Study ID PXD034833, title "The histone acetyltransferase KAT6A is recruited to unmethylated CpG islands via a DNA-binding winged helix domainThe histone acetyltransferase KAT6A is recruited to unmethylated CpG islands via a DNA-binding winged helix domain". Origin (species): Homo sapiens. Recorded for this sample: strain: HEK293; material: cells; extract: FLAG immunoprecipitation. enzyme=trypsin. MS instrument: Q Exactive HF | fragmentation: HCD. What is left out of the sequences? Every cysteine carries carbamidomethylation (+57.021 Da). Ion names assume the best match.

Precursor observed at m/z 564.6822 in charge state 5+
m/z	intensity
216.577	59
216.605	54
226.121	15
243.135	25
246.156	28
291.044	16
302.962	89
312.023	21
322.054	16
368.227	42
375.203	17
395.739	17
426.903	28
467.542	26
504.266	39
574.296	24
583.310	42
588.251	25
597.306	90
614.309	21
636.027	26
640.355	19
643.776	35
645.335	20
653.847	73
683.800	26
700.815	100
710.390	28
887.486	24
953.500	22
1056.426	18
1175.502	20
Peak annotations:
  246.156 y2
  375.203 y3
  574.296 y5
  645.335 y6
  1175.502 y10
  588.251 y10²⁺
  700.815 y12²⁺
  467.542 y12³⁺
  504.266 b8²⁺
  597.306 b9²⁺
  653.847 b10²⁺
  710.390 b11²⁺
  643.776 y11-NH3²⁺
  243.135 int(EI)
ID: LDKDEIRHWILPQDYDHAQAEAR
Certainty: fairly confident, 90%
PTMs: none
Formula: C124H187N37O39
Mass error: -1.4 ppm
Protein match: Reticulocalbin-1 (RCN1, Q15293)
Residues: 264-286